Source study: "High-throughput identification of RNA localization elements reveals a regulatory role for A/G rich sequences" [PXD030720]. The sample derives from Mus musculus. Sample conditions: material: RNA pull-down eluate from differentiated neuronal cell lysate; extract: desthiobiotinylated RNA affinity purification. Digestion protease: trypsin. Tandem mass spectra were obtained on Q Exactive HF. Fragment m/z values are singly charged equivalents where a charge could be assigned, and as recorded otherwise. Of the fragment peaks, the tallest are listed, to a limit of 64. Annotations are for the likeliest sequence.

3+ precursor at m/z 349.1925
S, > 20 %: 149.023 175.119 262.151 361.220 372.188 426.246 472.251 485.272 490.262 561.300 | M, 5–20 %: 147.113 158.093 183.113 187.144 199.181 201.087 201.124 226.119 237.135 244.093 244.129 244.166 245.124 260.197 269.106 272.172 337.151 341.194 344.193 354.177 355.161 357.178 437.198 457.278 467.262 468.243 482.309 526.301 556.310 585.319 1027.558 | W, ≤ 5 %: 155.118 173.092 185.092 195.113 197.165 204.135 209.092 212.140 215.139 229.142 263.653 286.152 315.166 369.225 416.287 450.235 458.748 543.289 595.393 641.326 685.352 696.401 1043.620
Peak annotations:
  175.12 y1 +R
  262.15 y2 +S
  361.22 y3 +V
  490.26 y4 +E
  561.30 y5 +A
  244.13 b2 +KD
  372.19 b3 +Q
  485.27 b4 +L
  556.31 b5 +A
  685.35 b6 +E
  158.09 y1-NH3
  245.12 y2-NH3
  472.25 y4-H2O
  543.29 y5-H2O
  450.24 y8-H2O 2+
  226.12 b2-H2O
  354.18 b3-H2O
  355.16 b3-NH3
  467.26 b4-H2O
  468.24 b4-NH3
  344.19 a3
  457.28 a4
  173.09 int(AE-CO)
  201.09 int(AE)
  244.09 int(DQ)
  357.18 int(DQL)
Candidate: KDQLAEVSR
Reliability: very strong
Mods: none | Calculated monoisotopic mass: 1044.5564 Da | Cleavages seen: 7 of 8 | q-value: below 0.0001 | Observed mass: 1044.556 Da